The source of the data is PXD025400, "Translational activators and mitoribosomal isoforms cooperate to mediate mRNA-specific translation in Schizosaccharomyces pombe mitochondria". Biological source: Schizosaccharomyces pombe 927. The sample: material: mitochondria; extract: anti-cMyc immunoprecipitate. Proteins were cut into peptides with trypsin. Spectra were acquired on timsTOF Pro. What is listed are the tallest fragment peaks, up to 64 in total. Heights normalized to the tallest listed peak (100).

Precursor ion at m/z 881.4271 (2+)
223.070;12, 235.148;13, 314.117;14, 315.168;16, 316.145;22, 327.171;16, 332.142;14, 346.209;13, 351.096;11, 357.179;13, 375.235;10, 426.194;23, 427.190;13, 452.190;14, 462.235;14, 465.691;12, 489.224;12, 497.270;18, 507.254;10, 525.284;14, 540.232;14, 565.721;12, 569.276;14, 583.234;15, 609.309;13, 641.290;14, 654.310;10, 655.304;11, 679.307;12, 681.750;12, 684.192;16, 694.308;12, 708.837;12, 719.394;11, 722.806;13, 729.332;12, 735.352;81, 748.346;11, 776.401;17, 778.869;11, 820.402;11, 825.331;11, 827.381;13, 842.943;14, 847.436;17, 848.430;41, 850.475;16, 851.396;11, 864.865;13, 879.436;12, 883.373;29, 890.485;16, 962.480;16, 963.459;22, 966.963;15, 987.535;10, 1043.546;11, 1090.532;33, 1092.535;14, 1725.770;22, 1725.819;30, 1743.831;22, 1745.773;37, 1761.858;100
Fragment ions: 462.235 (y4); 735.352 (y6); 848.430 (y7); 962.480 (y8); 1090.532 (y10); 357.179 (b3); 729.332 (b7); 426.194 (b4-H2O); 427.190 (b4-NH3); 654.310 (b6-H2O); 655.304 (b6-NH3); 1761.858 (precursor)
Top candidate: LNESVEGANIC(cam)LDTAR, good
Modifications: carbamidomethylation on C11
Theoretical neutral mass: 1760.8363 Da
Error: +1.9 ppm
Matched intensity: 32%